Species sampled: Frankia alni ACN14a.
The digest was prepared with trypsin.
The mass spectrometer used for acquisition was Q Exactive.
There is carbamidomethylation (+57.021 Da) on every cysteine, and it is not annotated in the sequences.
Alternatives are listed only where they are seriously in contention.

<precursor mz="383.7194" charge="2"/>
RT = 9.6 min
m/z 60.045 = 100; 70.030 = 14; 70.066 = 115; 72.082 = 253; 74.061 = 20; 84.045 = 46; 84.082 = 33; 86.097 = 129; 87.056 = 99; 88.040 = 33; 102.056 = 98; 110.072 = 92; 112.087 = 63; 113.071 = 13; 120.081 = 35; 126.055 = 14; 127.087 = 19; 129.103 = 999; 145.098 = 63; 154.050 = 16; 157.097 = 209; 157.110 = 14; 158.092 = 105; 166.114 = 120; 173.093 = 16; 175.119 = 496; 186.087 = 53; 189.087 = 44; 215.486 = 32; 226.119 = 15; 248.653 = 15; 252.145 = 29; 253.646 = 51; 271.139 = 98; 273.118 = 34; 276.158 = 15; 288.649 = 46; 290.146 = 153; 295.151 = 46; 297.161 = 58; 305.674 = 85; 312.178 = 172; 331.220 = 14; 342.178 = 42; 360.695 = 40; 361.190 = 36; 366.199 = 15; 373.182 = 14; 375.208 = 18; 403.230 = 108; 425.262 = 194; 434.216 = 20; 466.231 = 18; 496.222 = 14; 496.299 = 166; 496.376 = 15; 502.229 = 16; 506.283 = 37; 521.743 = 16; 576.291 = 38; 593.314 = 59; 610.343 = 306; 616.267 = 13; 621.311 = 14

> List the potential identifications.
{"GVNAIHR": "99%"}

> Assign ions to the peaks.
  72.082 imm. V
  86.097 imm. L/I
  87.056 imm. N
  110.072 imm. H
  112.087 imm. R-17
  129.103 a2
  157.097 b2
  157.110 y1-18
  158.092 y1-17
  175.119 y1
  186.087 internal NA
  248.653 y4^2+
  271.139 b3
  295.151 y2-17
  297.161 y5-17^2+
  305.674 y5^2+
  312.178 y2
  342.178 b4
  375.208 precursor-17^2+
  425.262 y3
  496.299 y4
  593.314 y5-17
  610.343 y5
Probable second peptide in the scan: SERENELDR, charge 3, m/z 383.18; its peaks: y2 290.146, b3 373.182, y3 403.230, b4 502.229, b5 616.267